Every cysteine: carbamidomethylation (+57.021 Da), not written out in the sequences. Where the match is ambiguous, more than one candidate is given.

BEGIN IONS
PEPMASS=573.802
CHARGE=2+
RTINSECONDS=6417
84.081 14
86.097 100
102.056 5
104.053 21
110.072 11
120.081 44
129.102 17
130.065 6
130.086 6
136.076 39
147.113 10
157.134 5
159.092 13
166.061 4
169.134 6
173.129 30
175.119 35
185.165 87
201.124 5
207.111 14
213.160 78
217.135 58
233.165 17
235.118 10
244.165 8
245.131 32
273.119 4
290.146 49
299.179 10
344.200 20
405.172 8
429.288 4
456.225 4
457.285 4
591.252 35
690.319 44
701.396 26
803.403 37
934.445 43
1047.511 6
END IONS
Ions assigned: 86.097: imm. L/I | 104.053: imm. M | 159.092: imm. W | 175.119: y1 | 185.165: a2 | 213.160: b2 | 217.135: internal LM-CO | 245.131: internal LM | 273.119: y2-NH3 | 290.146: y2 | 344.200: b3 | 405.172: y3 | 429.288: a4 | 457.285: b4 | 591.252: y4 | 690.319: y5 | 803.403: y6 | 934.445: y7
Possible peptides: {"VLMLVWDDR": 0.99}
Modified residues: none | Formula: C52H83N13O14S | Backbone bonds with an ion: 7 of 8 | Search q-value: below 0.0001 | Precursor neutral mass: 1145.589 Da

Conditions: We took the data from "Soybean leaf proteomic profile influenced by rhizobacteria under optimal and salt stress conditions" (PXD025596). Species of origin: Glycine max. Recorded for this sample: material: leaf; setting: growth chamber, vermiculite; time: 28 days after planting. enzyme=trypsin. Acquisition instrument: Q Exactive HF.